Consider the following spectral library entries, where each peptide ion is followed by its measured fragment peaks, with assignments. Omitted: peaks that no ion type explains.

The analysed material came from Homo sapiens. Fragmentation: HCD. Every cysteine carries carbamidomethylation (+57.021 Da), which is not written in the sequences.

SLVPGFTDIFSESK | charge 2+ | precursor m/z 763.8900
120.081 767 immonium F
129.102 354 y1-H2O
130.087 68 y1-NH3
147.113 262 y1
155.082 331 int. PG
173.129 845 a2
197.129 61 int. VP
201.124 999 b2
234.145 145 y2
261.160 56 int. IF
302.150 137 int. PGF
363.187 131 y3
450.220 86 y4
597.289 198 y5
614.299 239 y11^2
710.372 155 y6
825.394 135 y7
926.445 240 y8
1073.517 88 y9
1130.540 277 y10
1227.590 462 y11
Match probability: 99%

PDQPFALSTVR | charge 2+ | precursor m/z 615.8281
120.081 36 immonium F
175.119 40 y1
185.092 54 a2
213.087 211 b2
244.092 25 int. DQ
245.127 12 int. PF
313.150 58 a3
323.135 12 b3-H2O
324.119 22 b3-NH3
341.145 356 b3
375.235 13 y3
438.197 23 b4
445.760 55 y8^2
462.268 126 y4
500.782 148 y9-H2O^2
575.350 115 y5
607.317 26 p-NH3^2
646.388 122 y6
793.456 143 y7
872.495 12 y8-H2O
873.492 12 y8-H2O iso1
890.509 999 y8
1001.549 83 y9-NH3
1018.567 79 y9
1116.569 12 y10-NH3
1133.596 138 y10
Match probability: 99%

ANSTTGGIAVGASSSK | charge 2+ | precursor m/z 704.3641
186.089 416 b2
234.146 83 y2
255.111 160 b3-H2O
273.120 87 b3
356.163 127 b4-H2O
408.211 432 y4
536.271 936 y6
635.342 488 y7
706.377 999 y8
876.488 531 y10
933.508 957 y11
1034.555 672 y12
1135.599 193 y13
Match probability: 99%

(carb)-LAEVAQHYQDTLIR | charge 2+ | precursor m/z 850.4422
129.102 378 a1
136.075 71 immonium Y
157.097 609 b1
175.119 536 y1
201.087 490 int. AE
201.123 67 int. EV-CO
228.134 877 b2
229.116 59 int. EV
271.174 57 y2-NH3
288.203 65 y2
299.169 63 int. VAQ
300.154 147 int. AEV
329.181 69 a3
357.176 999 b3
401.287 59 y3
456.246 387 b4
502.333 626 y4
523.275 264 y8^2
527.281 140 b5
544.213 65 int. HYQD
578.796 153 y9-NH3^2
617.363 186 y5
622.822 86 y10^2
672.356 140 y11^2
728.391 63 y6-NH3
745.420 362 y6
841.922 74 p-NH3^2
908.481 834 y7
1045.541 873 y8
1156.575 203 y9-NH3
1173.597 328 y9
1244.637 718 y10
1343.708 240 y11
Match probability: 99%